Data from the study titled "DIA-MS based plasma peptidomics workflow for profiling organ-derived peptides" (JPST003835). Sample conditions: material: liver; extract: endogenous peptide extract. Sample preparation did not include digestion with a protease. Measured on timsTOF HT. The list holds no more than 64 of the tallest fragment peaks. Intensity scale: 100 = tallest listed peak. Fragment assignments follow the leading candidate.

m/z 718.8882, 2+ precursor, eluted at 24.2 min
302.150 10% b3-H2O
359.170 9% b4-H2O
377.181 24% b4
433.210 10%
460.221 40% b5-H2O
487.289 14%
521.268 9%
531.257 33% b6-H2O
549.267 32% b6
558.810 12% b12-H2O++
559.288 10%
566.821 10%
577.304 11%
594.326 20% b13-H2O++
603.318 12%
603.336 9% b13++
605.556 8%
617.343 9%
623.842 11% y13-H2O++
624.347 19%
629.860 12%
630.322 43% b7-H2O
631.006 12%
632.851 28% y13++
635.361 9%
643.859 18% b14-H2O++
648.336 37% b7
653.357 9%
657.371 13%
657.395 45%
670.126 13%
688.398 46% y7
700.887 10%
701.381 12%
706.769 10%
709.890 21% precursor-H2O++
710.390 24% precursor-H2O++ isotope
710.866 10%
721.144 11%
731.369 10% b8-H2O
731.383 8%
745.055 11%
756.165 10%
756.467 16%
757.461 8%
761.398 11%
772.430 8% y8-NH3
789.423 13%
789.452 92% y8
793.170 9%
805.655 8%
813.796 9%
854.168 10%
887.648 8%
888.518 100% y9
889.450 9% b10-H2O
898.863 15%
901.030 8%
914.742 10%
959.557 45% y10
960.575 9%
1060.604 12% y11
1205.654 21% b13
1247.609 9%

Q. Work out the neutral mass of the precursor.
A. 1435.762 Da [(m/z − 1.00728) × 2].

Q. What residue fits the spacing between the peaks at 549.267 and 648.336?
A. For a gap of 99.069, the match is valine (V), with residue mass 99.068.

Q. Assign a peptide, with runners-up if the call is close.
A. ATFGTAVTSAKVAVN, probability 99%

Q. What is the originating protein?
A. Serine hydrolase BPHL (Bphl, Q8R164), residues 33 to 47.